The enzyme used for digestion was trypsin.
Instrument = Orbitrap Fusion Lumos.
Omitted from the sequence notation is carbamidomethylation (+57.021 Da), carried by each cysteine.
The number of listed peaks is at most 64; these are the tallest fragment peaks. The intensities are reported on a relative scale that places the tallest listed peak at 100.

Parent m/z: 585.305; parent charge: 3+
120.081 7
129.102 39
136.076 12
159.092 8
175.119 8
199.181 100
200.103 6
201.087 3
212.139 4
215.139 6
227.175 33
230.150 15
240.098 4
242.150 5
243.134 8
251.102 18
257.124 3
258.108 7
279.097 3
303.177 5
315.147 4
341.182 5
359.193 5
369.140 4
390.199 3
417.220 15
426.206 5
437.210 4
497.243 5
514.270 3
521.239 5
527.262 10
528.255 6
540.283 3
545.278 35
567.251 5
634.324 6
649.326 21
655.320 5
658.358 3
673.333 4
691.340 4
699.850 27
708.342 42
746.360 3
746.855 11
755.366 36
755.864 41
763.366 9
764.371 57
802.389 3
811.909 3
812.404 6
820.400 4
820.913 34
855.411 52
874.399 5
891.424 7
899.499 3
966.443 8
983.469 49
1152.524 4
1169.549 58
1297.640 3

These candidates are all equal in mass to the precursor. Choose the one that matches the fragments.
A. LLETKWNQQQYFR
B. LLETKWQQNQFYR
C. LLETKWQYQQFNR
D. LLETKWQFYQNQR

D, that is, LLETKWQFYQNQR. b and y ions matched in the spectrum: 10 for A, 12 for B, 11 for C and 15 for D.

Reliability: almost certain, 99%
Matched peaks:
- 199.181: a2
- 1169.549: y8
- 764.371: y11 2+
- 855.411: y6
- 983.469: y7
- 708.342: y5
- 755.864: y11-NH3 2+
- 755.366: y11-H2O 2+
- 545.278: y4
- 820.913: y12 2+
- 227.175: b2
- 699.850: y10 2+
- 649.326: y9 2+
- 230.150: internal TK
- 417.220: y3
- 136.076: immonium Y
- 966.443: y7-NH3
- 243.134: internal LE
- 175.119: y1
- 159.092: immonium W
- 120.081: immonium F
- 812.404: y12-NH3 2+
- 215.139: internal LE-CO
- 528.255: y4-NH3
- 341.182: internal ETK-H2O
- 303.177: y2
- 359.193: internal ETK
- 1152.524: y8-NH3
- 691.340: y10-NH3 2+
- 315.147: internal WQ
- 212.139: internal TK-H2O
- 811.909: y12-H2O 2+
- 899.499: b7
- 1297.640: y9